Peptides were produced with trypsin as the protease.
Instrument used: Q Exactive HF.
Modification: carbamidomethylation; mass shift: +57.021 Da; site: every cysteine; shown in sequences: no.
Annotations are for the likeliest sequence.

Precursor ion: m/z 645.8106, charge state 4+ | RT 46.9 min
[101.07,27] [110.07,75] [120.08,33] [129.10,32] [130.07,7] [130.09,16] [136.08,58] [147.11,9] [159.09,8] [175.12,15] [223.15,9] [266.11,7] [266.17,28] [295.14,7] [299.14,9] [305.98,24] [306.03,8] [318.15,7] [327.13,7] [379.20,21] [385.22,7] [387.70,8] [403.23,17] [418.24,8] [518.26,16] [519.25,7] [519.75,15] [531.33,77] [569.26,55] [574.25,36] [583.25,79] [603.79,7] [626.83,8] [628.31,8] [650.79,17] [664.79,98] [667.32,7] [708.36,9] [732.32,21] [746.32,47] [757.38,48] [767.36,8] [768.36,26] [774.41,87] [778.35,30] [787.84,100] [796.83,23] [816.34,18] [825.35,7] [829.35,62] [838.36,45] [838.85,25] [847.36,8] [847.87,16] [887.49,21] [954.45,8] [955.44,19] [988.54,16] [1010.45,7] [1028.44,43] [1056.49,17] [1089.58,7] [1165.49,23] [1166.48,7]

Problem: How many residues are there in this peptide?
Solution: The peptide has 22 residues.

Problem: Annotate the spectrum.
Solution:
mz,ion
101.07,Imm-Q
110.07,Imm-H
129.10,y1-H2O
130.09,y1-NH3
136.08,Imm-Y
147.11,y1
266.11,b3
266.17,y4++
299.14,internal YY-CO
327.13,internal YY
379.20,y6-NH3++
385.22,internal DLR
387.70,y6++
418.24,y3
518.26,y12+++
531.33,y4
574.25,b11-H2O++
583.25,b11++
603.79,y20++++
626.83,y10++
664.79,b12++
708.36,y11++
746.32,b13++
757.38,y6-NH3
768.36,y12-NH3++
774.41,y6
778.35,b8
787.84,b14-H2O++
796.83,b14++
838.36,b15-H2O++
838.85,b15-NH3++
847.36,b15++
847.87,b15++ isotope
887.49,y7
988.54,y8
1010.45,b10-H2O
1028.44,b10
1089.58,y9
1165.49,b11

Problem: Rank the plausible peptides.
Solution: [Gln->pyro-Glu]-QGPGPSRDYSHYYTTIQDLRDK (0.99)